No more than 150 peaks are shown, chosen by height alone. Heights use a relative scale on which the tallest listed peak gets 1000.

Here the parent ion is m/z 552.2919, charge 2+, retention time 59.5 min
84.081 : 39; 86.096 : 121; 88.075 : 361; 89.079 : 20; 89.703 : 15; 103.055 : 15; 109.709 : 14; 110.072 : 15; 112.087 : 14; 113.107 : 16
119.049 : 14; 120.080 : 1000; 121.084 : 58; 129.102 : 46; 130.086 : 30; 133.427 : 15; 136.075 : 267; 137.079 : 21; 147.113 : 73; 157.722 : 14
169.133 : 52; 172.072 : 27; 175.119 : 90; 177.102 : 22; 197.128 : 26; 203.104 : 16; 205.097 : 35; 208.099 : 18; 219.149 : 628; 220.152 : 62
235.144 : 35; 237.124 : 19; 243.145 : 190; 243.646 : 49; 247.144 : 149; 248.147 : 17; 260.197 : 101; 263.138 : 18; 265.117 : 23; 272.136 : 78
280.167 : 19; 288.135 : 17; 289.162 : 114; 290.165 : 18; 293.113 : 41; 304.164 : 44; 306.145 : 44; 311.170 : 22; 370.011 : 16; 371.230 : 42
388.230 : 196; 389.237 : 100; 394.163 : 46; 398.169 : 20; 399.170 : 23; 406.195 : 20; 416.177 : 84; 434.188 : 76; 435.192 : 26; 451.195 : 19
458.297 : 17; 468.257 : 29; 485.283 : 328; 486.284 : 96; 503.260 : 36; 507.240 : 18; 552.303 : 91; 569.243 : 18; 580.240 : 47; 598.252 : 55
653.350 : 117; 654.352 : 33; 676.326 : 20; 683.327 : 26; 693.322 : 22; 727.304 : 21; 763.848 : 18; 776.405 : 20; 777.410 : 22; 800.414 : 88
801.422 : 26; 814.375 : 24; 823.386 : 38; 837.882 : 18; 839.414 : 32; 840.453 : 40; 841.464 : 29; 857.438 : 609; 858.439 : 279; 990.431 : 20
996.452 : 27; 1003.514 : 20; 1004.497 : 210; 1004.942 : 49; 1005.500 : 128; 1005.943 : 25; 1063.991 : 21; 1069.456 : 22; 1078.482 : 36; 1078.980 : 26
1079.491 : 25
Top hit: VFGFTYELK
Posterior probability: 0.99
Modified residues: none | Theoretical neutral mass: 1102.5699 Da | Intensity explained: 58% | Cleavages seen: 6 of 8 | Stretches of unproven order: T5-E7
Ion assignments:
m/z 84.081: imm. K-NH3
m/z 86.096: imm. L/I
m/z 120.080: imm. F
m/z 121.084: imm. F isotope
m/z 129.102: y1-H2O
m/z 130.086: y1-NH3
m/z 136.075: imm. Y
m/z 137.079: imm. Y isotope
m/z 147.113: y1
m/z 177.102: FG-CO internal
m/z 205.097: FG internal
m/z 219.149: a2
m/z 220.152: a2 isotope
m/z 237.124: TY-CO internal
m/z 247.144: b2
m/z 248.147: b2 isotope
m/z 260.197: y2
m/z 265.117: TY internal
m/z 288.135: GFT-H2O internal
m/z 293.113: YE internal
m/z 304.164: b3
m/z 306.145: GFT internal
m/z 371.230: y3-H2O
m/z 406.195: YEL internal
m/z 507.240: TYEL internal
m/z 653.350: y5
m/z 654.352: y5 isotope
m/z 800.414: y6
m/z 801.422: y6 isotope
m/z 857.438: y7
m/z 858.439: y7 isotope
m/z 1004.497: y8
m/z 1005.500: y8 isotope

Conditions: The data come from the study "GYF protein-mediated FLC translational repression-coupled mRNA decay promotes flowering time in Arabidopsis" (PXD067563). Sample source (organism): Arabidopsis thaliana. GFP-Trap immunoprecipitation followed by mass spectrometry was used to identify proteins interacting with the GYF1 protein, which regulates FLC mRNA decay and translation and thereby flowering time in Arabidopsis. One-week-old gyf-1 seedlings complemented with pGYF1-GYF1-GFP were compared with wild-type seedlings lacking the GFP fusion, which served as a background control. Sample details: material: seedlings; time: 1 week old; genotype: wild type; treatment: GFP-Trap pull-down; extract: GFP-Trap immunoprecipitate, on-bead digest. Digestion was done with trypsin. Instrument: Orbitrap Eclipse; fragmentation: HCD.